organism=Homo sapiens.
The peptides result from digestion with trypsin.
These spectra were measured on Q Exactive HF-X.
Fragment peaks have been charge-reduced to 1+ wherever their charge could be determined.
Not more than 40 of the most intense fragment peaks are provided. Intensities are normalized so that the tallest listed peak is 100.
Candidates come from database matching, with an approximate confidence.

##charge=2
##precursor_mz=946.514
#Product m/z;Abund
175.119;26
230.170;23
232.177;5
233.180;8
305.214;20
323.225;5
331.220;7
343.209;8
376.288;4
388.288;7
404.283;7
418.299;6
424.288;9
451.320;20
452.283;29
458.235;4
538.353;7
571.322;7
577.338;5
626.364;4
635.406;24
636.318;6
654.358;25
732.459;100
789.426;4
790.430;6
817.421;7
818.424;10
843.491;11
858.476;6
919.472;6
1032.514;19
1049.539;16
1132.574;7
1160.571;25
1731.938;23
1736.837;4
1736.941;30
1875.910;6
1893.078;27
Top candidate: [TMTpro]-FW[Oxidation]YTNQPPSK[TMTpro] - very likely
Monoisotopic mass: 1891.0125 Da; Matched intensity: 55%; Cleavages seen: 8 of 9; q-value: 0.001; Species: Homo sapiens; Neutral mass: 1891.013 Da; Order not fixed by the main ion series: T4-N5
Peak assignments: whole tag 305.214, a1 424.288, y1 451.320, b1 452.283, y2 538.353, a2 626.364, y3 635.406, b2 654.358, y4 732.459, a3 789.426, b3 817.421, y5-NH3 843.491, b5 1032.514, a6 1132.574, b6 1160.571